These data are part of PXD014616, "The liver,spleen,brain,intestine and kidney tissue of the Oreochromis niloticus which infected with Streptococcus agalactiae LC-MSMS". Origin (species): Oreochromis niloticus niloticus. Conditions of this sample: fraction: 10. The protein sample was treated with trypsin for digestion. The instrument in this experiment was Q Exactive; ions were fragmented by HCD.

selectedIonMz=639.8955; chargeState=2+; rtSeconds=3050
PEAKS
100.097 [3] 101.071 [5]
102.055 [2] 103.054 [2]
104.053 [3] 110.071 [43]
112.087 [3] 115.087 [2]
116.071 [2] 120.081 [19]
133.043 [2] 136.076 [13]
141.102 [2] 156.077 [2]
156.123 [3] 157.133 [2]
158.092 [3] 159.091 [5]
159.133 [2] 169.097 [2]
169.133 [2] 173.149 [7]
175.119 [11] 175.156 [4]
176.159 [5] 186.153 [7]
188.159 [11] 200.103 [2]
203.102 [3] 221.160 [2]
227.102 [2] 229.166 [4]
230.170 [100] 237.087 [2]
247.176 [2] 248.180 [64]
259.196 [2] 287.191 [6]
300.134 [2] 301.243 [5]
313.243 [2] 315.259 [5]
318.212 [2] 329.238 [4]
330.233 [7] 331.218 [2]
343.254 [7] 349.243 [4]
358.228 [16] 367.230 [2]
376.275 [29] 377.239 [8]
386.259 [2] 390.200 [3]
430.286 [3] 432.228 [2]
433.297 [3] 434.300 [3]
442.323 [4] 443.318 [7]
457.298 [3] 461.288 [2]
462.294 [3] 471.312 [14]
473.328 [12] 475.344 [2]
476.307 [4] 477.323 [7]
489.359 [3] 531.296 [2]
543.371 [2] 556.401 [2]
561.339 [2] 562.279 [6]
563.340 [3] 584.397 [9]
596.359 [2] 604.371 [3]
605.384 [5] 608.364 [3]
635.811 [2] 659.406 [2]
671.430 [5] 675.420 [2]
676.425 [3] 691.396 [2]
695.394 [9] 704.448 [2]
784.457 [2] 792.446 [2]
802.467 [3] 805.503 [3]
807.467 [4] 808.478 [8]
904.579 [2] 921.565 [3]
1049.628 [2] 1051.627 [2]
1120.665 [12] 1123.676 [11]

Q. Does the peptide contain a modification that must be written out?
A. Yes, specifically a TMT 6/10/11-plex tag on the N-terminus and a TMT 6/10/11-plex tag on K8.

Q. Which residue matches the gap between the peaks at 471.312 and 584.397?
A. Subtraction gives 113.085, which matches the residue mass of leucine or isoleucine (L/I) (113.084).

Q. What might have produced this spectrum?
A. [TMT6plex]-GAIISMTK[TMT6plex] [almost certain, 99%]

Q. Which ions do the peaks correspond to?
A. 104.053 -> M immonium, 230.170 -> tag ion, 259.196 -> a1, 287.191 -> b1, 330.233 -> a2, 358.228 -> b2, 376.275 -> y1, 443.318 -> a3, 461.288 -> y6++, 471.312 -> b3, 477.323 -> y2, 556.401 -> a4, 584.397 -> b4, 608.364 -> y3, 671.430 -> b5, 695.394 -> y4, 784.457 -> b6-H2O, 802.467 -> b6, 808.478 -> y5, 921.565 -> y6

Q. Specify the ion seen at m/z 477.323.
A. m/z 477.323 is assigned as y2, that is, the last 2 residues (TK), charge 1+.

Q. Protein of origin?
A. Hydroxysteroid (17-beta) dehydrogenase 14 (hsd17b14, I3JTP7), residues 162 to 169.